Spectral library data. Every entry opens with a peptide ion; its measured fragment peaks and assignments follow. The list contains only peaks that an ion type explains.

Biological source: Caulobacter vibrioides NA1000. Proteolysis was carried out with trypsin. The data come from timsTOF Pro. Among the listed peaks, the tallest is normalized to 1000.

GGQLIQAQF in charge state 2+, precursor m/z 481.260
226.079|188 b3-NH3,
243.109|1000 b3,
276.134|191 y2-H2O,
277.121|538 y2-NH3,
313.191|191 internal IQA,
328.164|473 internal QAQ,
328.197|481 a4,
356.193|816 b4,
452.245|244 b5-NH3,
469.282|944 b5,
493.243|408 y4,
580.313|198 b6-NH3,
597.340|384 b6,
606.326|213 y5,
651.358|287 b7-NH3,
779.407|229 b8-NH3
Confidence: 0.99

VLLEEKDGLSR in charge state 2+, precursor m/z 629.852
432.255|38 y4,
547.282|39 y5,
675.376|59 y6,
804.421|49 y7,
933.468|55 y8,
1029.532|58 y9-NH3,
1046.546|280 y9,
1159.633|92 y10,
1258.702|1000 parent
Confidence: 0.99

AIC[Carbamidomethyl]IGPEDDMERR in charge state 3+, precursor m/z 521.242
331.217|39 y2,
345.157|36 b3,
353.665|54 y5^2,
443.234|34 y3-NH3,
444.227|27 internal IC[Carbamidomethyl]IG,
544.234|28 y9-NH3^2,
600.274|49 y10-H2O^2,
680.300|60 y11-H2O^2,
680.787|73 y11-NH3^2,
681.292|93 y11-NH3^2+i,
706.325|32 y5,
804.327|30 y6-NH3,
933.372|24 y7-NH3,
1047.454|236 y8,
1104.472|989 y9,
1217.553|564 y10,
1377.586|1000 y11
Confidence: 0.99